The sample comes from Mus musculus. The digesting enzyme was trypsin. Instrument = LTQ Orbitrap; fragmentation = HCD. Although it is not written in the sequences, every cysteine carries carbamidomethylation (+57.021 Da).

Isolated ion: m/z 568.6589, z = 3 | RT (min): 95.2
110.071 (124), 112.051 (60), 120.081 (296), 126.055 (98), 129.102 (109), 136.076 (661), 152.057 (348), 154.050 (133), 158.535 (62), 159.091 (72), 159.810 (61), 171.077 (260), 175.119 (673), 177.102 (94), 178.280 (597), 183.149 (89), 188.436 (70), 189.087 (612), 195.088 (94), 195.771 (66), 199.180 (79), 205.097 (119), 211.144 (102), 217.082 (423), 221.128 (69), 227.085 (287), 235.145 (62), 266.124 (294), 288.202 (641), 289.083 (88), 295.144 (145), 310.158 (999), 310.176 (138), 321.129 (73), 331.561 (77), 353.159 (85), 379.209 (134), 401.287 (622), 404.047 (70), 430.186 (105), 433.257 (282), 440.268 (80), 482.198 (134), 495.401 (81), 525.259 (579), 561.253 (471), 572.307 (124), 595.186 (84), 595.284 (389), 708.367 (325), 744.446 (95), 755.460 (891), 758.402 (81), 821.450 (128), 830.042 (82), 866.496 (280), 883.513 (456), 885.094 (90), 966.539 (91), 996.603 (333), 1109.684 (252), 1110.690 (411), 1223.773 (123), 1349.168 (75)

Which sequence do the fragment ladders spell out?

The precursor m/z of 568.6589 at charge 3+ translates to a neutral mass of 1702.955 Da.

y series, read from the C-terminus, starting from water plus a proton (19.018):
y1 175.119: +156.101 = R
y2 288.202: +113.083 = L/I
y3 401.287: +113.085 = L/I
y4 755.460: +354.173 = K(+226.08)
y5 883.513: +128.053 = Q
y6 996.603: +113.090 = L/I
y7 1109.684: +113.081 = L/I
Remaining mass between the last y ion and MH+: 594.28 = a gap that this step does not resolve

The b ions, taken from the N-terminus, build up from a proton (1.007):
b2 217.082: +216.075 = possibly D + T, or E + S
b 482.198: +265.116 = possibly H + Q
b 595.284: +113.086 = L/I
b 708.367: +113.083 = L/I
b 821.450: +113.083 = L/I

What the steps support is [216.075][265.116]LLLQK(bio)LLR; they leave the rest open. Leu and Ile weigh the same, so both are written L.

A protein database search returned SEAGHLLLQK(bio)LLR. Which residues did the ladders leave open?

216.075: SE, 216.075 by calculation
265.116: AGH, 265.117 by calculation
The whole peptide comes to 1702.955 Da, against 1702.955 measured.

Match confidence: 90%
Peaks accounted for: y1 = 175.119 | y2 = 288.202 | y3 = 401.287 | y4 = 755.460 | y5 = 883.513 | y6 = 996.603 | y7 = 1109.684 | y11^2 = 744.446 | b2 = 217.082 | b5 = 482.198 | b6 = 595.284 | b7 = 708.367 | b8 = 821.450 | y5-NH3 = 866.496 | a2 = 189.087 | int(GH) = 195.088 | int(AGH) = 266.124 | int(AGHL) = 379.209 | immonium H = 110.071